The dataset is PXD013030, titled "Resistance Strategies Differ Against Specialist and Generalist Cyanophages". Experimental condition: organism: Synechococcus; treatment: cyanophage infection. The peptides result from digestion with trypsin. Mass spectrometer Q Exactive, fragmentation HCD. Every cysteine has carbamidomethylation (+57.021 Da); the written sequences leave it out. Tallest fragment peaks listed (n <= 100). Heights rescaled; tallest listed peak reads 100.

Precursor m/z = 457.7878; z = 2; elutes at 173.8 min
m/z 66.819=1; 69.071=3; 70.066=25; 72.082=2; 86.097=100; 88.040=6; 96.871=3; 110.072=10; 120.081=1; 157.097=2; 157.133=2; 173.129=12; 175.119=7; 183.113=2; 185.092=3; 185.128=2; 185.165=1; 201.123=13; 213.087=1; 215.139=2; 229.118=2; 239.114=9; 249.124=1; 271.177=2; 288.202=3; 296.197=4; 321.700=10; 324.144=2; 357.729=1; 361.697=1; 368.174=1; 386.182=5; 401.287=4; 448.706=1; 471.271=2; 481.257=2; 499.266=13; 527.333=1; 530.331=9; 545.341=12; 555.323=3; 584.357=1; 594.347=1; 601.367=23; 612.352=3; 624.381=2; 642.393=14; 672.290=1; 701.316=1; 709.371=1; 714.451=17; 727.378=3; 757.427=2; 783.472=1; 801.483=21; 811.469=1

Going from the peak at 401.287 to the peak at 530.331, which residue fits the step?
Peak-to-peak difference 129.044; matches glutamate (E), residue mass 129.043.

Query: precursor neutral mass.
The value is 913.561 Da, the product of (m/z − 1.00728) and 2.

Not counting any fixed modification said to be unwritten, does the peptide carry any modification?
No.

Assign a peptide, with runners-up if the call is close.
ISIAELIR
Estimated confidence: high

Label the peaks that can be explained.
175.119,y1+ +R
288.202,y2+ +I
401.287,y3+ +L
530.331,y4+ +E
601.367,y5+ +A
714.451,y6+ +I
357.729,y6++
801.483,y7+ +S
201.123,b2+ +IS
271.177,y2-NH3+
783.472,y7-H2O+
183.113,b2-H2O+
296.197,b3-H2O+
173.129,a2+
157.133,int(IA-CO)
185.128,int(IA)
86.097,imm(L/I)